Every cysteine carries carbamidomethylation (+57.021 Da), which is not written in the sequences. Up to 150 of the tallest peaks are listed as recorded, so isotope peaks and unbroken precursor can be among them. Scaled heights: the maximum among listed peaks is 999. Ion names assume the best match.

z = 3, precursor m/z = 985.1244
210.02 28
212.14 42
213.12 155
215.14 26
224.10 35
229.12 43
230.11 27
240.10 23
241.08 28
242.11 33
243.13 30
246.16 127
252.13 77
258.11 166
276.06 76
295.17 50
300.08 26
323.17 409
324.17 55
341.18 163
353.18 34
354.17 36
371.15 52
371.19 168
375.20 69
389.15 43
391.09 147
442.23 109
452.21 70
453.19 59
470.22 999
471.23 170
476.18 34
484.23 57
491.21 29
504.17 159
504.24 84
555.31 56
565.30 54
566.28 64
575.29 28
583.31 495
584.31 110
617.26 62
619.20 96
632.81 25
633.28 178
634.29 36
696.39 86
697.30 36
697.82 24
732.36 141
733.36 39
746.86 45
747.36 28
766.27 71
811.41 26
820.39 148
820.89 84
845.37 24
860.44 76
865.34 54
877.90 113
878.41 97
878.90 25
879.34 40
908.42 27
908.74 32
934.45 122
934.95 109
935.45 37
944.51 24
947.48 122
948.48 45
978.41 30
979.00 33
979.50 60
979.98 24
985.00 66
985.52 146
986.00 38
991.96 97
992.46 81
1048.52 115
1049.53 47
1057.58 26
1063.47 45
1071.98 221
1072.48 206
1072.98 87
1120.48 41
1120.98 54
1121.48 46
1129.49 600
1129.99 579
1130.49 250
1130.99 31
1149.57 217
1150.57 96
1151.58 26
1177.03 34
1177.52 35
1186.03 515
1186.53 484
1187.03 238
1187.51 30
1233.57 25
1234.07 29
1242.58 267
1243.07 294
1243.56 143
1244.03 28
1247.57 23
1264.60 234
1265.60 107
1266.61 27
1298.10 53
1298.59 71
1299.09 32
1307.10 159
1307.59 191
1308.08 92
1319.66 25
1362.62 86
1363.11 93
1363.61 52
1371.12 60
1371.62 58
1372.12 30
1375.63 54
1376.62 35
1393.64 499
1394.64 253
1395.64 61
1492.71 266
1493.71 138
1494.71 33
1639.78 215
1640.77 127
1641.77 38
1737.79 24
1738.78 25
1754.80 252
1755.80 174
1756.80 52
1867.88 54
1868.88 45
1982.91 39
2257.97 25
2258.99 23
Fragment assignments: 213.12 is b2, 215.14 is int. EL-CO, 229.12 is int. ID, 230.11 is int. QE-CO, 240.10 is int. QE-H2O, 243.13 is int. EL, 246.16 is y2, 258.11 is int. QE, 276.06 is int. DC, 323.17 is b3-H2O, 324.17 is b3-H2O isotope, 341.18 is b3, 353.18 is int. QEL-H2O, 371.19 is int. QEL, 375.20 is y3, 389.15 is int. IDC, 391.09 is int. DCD, 442.23 is a4, 452.21 is b4-H2O, 453.19 is b4-NH3, 470.22 is b4, 471.23 is b4 isotope, 491.21 is int. DIDF, 504.17 is int. IDCD, 504.24 is y4, 555.31 is a5, 565.30 is b5-H2O, 566.28 is b5-NH3, 575.29 is y10^2, 583.31 is b5, 584.31 is b5 isotope, 632.81 is y11^2, 633.28 is y5, 634.29 is y5 isotope, 696.39 is b6, 746.86 is y13^2, 747.36 is y13^2 isotope, 811.41 is b7, 820.39 is y14^2, 820.89 is y14^2 isotope, 860.44 is y7, 877.90 is y15^2, 878.41 is y15^2 isotope, 878.90 is y15^2 2nd isotope, 934.45 is y16^2, 934.95 is y16^2 isotope, 935.45 is y16^2 2nd isotope, 947.48 is y8, 948.48 is y8 isotope, 991.96 is y17^2, 992.46 is y17^2 isotope, 1048.52 is y9, 1049.53 is y9 isotope, 1063.47 is y18-NH3^2, 1071.98 is y18^2, 1072.48 is y18^2 isotope, 1072.98 is y18^2 2nd isotope, 1120.48 is y19-H2O^2, 1120.98 is y19-H2O^2 isotope, 1121.48 is y19-H2O^2 2nd isotope, 1129.49 is y19^2, 1129.99 is y19^2 isotope, 1130.49 is y19^2 2nd isotope, 1130.99 is y19^2 3rd isotope, 1149.57 is y10, 1150.57 is y10 isotope, 1151.58 is y10 2nd isotope, 1177.03 is y20-H2O^2, 1177.52 is y20-H2O^2 isotope, 1186.03 is y20^2, 1186.53 is y20^2 isotope, 1187.03 is y20^2 2nd isotope, 1233.57 is y21-H2O^2, 1234.07 is y21-H2O^2 isotope, 1242.58 is y21^2, 1243.07 is y21^2 isotope, 1243.56 is y21^2 2nd isotope, 1247.57 is y11-NH3, 1264.60 is y11, 1265.60 is y11 isotope, 1266.61 is y11 2nd isotope, 1298.10 is y22-H2O^2, 1298.59 is y22-H2O^2 isotope, 1299.09 is y22-H2O^2 2nd isotope, 1307.10 is y22^2, 1307.59 is y22^2 isotope, 1308.08 is y22^2 2nd isotope, 1362.62 is y23-NH3^2, 1363.11 is y23-NH3^2 isotope, 1363.61 is y23-NH3^2 2nd isotope, 1371.12 is y23^2, 1371.62 is y23^2 isotope, 1372.12 is y23^2 2nd isotope, 1375.63 is y12-H2O, 1393.64 is y12, 1394.64 is y12 isotope, 1395.64 is y12 2nd isotope, 1492.71 is y13, 1493.71 is y13 isotope, 1494.71 is y13 2nd isotope, 1639.78 is y14, 1640.77 is y14 isotope, 1641.77 is y14 2nd isotope, 1754.80 is y15, 1755.80 is y15 isotope, 1756.80 is y15 2nd isotope, 1867.88 is y16, 1868.88 is y16 isotope, 1982.91 is y17, 2257.97 is y19, 2258.99 is y19 isotope
Interpretation: [Delta:H(2)C(2)]-VSQELIDCDIDFVEDTTSKVEEEAR
Estimated confidence: 70%

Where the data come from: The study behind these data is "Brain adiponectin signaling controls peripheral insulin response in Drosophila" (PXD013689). The biological material was derived from Drosophila melanogaster. Sample conditions: material: whole larvae lysate; extract: anti-Myc immunoprecipitation. The sample was digested using trypsin. The experiment used Q Exactive as its mass spectrometer.